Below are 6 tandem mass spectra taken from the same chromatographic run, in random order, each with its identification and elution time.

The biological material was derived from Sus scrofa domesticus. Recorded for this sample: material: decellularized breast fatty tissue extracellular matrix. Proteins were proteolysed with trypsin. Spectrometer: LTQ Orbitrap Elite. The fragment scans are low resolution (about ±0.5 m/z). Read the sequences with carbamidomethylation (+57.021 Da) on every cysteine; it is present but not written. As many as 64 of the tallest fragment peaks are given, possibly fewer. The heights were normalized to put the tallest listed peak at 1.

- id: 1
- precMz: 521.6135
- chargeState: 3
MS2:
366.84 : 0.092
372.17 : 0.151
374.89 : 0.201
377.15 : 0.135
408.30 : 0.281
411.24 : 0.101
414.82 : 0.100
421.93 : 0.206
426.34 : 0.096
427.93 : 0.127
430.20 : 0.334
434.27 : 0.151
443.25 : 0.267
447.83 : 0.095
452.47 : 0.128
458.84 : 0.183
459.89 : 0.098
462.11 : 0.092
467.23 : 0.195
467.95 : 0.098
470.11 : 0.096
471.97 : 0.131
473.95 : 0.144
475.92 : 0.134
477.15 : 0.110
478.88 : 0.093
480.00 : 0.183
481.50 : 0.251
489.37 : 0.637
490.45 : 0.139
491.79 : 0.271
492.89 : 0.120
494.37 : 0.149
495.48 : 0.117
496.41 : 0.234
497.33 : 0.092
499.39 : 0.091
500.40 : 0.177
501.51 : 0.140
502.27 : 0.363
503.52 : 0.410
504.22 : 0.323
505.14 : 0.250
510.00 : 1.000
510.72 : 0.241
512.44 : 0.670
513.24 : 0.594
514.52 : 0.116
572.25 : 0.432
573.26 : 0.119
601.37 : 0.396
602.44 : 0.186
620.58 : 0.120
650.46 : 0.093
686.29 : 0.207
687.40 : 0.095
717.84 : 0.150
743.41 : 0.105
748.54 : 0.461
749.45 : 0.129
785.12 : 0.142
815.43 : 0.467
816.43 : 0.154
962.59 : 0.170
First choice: RTNAENEFVNIKK, secure, 99%
Explained peaks: b3 at 372.17; y6++ at 374.89; b7++ at 408.30; b4 at 443.25; y8++ at 496.41; y4 at 502.27; b5 at 572.25; b5 iso1 at 573.26; y5 at 601.37; y5 iso1 at 602.44; b6 at 686.29; b6 iso1 at 687.40; y6 at 748.54; y6 iso1 at 749.45; b7 at 815.43; b7 iso1 at 816.43
tR = 67.6 min

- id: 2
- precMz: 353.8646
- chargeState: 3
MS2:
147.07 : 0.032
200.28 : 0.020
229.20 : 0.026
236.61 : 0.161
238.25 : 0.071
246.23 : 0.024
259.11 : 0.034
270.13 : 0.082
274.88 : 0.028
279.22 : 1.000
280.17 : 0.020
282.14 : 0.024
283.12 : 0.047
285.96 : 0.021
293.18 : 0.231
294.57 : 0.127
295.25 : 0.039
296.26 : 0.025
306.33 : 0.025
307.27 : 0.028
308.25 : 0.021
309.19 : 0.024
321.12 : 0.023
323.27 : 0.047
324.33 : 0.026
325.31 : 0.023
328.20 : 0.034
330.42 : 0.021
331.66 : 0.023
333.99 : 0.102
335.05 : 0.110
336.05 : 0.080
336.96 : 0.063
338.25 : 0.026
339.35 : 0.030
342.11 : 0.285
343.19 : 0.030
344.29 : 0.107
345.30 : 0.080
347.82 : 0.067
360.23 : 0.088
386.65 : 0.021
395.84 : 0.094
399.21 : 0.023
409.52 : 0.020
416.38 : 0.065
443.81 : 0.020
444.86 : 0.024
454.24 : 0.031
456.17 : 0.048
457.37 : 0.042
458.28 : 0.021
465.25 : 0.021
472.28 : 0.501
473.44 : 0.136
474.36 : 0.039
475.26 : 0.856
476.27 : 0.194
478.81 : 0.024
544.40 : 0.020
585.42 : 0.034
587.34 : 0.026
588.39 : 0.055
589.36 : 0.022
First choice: LRSDIDNVK, secure, 99%
Explained peaks: y1 at 147.07; b4++ at 236.61; y2 at 246.23; b2 at 270.13; b5++ at 293.18; y5++ at 294.57; y3 at 360.23; y7++ at 395.84; b4 at 472.28; b4 iso1 at 473.44; y4 at 475.26; y4 iso1 at 476.27; b5 at 585.42; y5 at 588.39; y5 iso1 at 589.36
tR = 54.9 min

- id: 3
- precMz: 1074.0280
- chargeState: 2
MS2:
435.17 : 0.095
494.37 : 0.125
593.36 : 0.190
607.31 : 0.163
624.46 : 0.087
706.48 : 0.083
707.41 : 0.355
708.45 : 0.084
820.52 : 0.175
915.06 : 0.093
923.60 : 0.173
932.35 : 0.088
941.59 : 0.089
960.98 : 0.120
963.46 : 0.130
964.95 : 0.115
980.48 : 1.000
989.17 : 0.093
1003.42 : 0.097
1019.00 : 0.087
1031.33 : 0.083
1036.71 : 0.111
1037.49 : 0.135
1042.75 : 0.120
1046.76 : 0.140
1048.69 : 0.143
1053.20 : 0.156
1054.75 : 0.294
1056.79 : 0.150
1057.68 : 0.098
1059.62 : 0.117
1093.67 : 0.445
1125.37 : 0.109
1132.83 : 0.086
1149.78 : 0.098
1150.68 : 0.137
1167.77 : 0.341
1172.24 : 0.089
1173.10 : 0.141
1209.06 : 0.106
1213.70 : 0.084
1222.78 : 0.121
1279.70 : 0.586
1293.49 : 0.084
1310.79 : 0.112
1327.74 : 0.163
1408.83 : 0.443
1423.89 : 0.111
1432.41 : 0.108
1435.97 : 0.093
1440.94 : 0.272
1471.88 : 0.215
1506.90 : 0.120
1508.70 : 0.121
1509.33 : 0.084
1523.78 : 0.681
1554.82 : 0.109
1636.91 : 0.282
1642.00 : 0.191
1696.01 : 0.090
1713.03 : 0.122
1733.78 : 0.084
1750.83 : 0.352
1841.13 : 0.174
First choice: GIIINLDEGELCLNSAQCK, secure, 99%
Explained peaks: b5-NH3 at 494.37; y5 at 593.36; b6 at 624.46; y6 at 707.41; y6 iso1 at 708.45; y7 at 820.52; y8-NH3 at 963.46; y8 at 980.48; y17++ at 989.17; b10-H2O at 1036.71; b10 at 1054.75; y9 at 1093.67; b11-H2O at 1149.78; b11-NH3 at 1150.68; b11 at 1167.77; y10 at 1222.78; y11 at 1279.70; b12-NH3 at 1310.79; b12 at 1327.74; y12 at 1408.83; b13-NH3 at 1423.89; b13 at 1440.94; y13 at 1523.78; b14 at 1554.82; y14 at 1636.91; b15 at 1642.00; b16-NH3 at 1696.01; b16 at 1713.03; y15 at 1750.83; b17 at 1841.13
tR = 140.4 min

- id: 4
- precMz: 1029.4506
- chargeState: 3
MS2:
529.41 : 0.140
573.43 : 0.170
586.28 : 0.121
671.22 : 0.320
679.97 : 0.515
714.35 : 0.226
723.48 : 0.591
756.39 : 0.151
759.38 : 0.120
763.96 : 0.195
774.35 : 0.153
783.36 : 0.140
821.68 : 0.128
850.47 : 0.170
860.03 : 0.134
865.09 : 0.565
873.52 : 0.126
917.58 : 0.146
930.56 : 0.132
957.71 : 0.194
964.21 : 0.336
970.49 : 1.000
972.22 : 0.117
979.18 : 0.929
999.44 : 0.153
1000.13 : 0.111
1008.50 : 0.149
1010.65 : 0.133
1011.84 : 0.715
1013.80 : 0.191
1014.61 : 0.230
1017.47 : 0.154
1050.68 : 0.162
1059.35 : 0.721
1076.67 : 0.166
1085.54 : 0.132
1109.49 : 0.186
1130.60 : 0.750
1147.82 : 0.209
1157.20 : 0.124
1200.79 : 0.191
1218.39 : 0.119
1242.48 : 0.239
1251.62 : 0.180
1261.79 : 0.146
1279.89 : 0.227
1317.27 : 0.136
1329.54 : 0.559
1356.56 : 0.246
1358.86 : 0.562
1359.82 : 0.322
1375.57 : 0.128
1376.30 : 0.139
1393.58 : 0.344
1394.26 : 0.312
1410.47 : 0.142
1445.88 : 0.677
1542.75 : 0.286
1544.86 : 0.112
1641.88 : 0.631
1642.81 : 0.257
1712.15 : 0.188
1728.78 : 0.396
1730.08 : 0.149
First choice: VPAGECCPVCPEGEVSPTDQETTGVEGPK, secure, 99%
Explained peaks: y5 at 529.41; y13++ at 679.97; y14++ at 723.48; b7-H2O at 756.39; b7 at 774.35; b15++ at 821.68; b16++ at 865.09; y9 at 917.58; y18++ at 930.56; b18++ at 964.21; b9 at 970.49; y19++ at 979.18; y20++ at 1059.35; b20-H2O++ at 1076.67; b20++ at 1085.54; b10 at 1130.60; y22++ at 1157.20; b22++ at 1200.79; y12 at 1261.79; b24++ at 1279.89; y24++ at 1317.27; b25++ at 1329.54; b12 at 1356.56; y13 at 1358.86; y13 iso1 at 1359.82; b26++ at 1393.58; y26++ at 1410.47; y14 or y27++ at 1445.88; b14 at 1542.75; y15 at 1544.86; b15 at 1641.88; b15 iso1 at 1642.81; b16 at 1728.78
tR = 105.1 min

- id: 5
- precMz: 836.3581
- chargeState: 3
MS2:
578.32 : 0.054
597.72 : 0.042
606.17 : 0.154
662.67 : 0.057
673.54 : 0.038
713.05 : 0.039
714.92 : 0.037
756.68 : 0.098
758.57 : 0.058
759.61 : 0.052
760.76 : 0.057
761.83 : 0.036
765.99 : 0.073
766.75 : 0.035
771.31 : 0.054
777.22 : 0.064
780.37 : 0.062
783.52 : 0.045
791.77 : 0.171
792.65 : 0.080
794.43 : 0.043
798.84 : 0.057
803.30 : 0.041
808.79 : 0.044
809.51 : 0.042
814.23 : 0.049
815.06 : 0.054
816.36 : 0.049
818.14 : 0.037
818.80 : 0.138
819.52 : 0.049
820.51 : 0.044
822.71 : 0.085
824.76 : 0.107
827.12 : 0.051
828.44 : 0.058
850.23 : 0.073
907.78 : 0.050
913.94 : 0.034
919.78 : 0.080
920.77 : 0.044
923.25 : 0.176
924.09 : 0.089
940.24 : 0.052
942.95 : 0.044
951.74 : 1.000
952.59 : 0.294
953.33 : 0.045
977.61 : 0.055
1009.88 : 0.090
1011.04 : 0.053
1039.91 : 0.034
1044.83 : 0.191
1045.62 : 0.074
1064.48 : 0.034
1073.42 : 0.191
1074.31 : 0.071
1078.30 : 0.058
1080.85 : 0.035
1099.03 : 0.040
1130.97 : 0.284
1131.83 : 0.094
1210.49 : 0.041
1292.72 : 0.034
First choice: CSDGWGFDASTLDEHGAM[Oxidation]LFFK, secure, 98%
Explained peaks: b5 at 606.17; y12++ at 713.05; y13++ at 756.68; y14++ at 791.77; y16++ at 923.25; y17++ at 951.74; y18++ at 1044.83; y19++ at 1073.42; y20++ at 1130.97; y10 at 1210.49
tR = 151.1 min

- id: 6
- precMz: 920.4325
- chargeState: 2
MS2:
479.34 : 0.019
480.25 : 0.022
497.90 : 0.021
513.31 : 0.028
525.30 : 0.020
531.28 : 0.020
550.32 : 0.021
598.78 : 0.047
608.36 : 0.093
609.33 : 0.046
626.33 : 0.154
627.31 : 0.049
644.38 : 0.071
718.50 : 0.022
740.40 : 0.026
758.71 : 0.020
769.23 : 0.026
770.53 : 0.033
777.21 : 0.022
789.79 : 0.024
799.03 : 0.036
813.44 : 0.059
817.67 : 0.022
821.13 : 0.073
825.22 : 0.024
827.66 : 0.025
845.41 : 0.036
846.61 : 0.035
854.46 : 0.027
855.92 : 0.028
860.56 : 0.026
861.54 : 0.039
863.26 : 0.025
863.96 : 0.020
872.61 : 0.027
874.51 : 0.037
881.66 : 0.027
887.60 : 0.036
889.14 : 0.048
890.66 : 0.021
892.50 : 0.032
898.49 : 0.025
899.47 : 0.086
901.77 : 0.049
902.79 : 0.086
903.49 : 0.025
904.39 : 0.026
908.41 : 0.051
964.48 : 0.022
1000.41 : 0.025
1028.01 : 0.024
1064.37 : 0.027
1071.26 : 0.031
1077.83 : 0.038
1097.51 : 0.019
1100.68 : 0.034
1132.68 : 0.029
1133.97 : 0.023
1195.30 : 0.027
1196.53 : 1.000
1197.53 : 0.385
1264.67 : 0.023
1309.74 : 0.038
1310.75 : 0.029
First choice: ITQTSLPPDM[Oxidation]YECLR, secure, 99%
Explained peaks: b5-H2O at 513.31; b5 at 531.28; b6-H2O at 626.33; b6 at 644.38; y5 at 740.40; y6 at 887.60; b10 at 1100.68; y9 at 1196.53; y9 iso1 at 1197.53; y10 at 1309.74; y10 iso1 at 1310.75
tR = 115.5 min